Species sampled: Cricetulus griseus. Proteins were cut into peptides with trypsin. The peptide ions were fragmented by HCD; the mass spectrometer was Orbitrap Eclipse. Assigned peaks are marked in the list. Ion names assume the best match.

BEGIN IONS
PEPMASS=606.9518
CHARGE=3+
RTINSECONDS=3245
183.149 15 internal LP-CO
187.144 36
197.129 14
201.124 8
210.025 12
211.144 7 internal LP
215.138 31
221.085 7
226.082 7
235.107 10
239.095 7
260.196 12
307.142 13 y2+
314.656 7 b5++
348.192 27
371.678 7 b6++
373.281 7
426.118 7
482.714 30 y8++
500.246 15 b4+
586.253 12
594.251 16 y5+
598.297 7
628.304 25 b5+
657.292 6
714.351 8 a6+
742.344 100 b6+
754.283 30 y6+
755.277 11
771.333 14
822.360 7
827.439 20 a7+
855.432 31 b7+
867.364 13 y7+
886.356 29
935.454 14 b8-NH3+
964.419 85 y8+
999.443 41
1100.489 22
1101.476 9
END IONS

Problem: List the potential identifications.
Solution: {"DRVEQNLPLC(cam)GTEC(cam)K": 0.99}

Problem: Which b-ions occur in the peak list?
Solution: b4, b5, b6 and b7.

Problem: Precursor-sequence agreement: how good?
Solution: The expected m/z is 606.9539, making the error -3.5 ppm.

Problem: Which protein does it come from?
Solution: Protein AAR2 homolog (Aar2, G3GXV6), residues 172 to 186.

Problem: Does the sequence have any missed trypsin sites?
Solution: Missed sites: 1, after R2.